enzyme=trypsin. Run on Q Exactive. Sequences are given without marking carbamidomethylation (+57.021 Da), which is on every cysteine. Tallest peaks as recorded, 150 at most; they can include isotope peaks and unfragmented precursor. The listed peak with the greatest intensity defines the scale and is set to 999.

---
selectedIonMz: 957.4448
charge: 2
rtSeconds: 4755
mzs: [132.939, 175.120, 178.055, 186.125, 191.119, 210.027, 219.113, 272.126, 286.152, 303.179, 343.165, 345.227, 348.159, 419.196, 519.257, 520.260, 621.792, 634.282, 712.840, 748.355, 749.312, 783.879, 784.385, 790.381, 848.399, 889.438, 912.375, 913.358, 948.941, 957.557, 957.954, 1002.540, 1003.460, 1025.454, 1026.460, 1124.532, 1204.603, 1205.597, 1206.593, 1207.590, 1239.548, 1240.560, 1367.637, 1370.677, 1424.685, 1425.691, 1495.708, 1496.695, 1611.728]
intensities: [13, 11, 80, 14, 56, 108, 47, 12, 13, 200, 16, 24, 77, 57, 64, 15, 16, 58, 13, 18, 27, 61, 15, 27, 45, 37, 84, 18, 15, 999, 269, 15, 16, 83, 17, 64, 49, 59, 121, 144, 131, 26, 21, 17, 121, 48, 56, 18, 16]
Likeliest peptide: AFEAAGKDVLYDDTDQR
Certainty: 99%
Mods: none
Chemical formula: C82H124N22O31
Error: -2.7 ppm
Intensity explained: 44%
Measured neutral mass: 1912.875 Da
Residues the ladder does not order: A1-F2, T14-D15
Identified fragments: 303.179 -> y2+, 1239.548 -> y10+, 1424.685 -> y12+, 912.375 -> y7+, 1025.454 -> y8+, 348.159 -> b3+, 519.257 -> y4+, 1124.532 -> y9+, 783.879 -> y14++, 634.282 -> y5+, 419.196 -> b4+, 191.119 -> a2+, 1495.708 -> y13+, 1425.691 -> y12+ isotope, 219.113 -> b2+, 848.399 -> y15++, 889.438 -> b9+, 790.381 -> b8+, 749.312 -> y6+, 1240.560 -> y10+ isotope, 1367.637 -> y11+, 748.355 -> y13++, 1026.460 -> y8+ isotope, 1611.728 -> b15+, 520.260 -> y4+ isotope, 948.941 -> precursor-NH3++, 1002.540 -> b10+, 784.385 -> y14++ isotope, 186.125 -> internal-GK, 712.840 -> y12++, 286.152 -> y2-NH3+, 272.126 -> internal-EAA, 175.120 -> y1+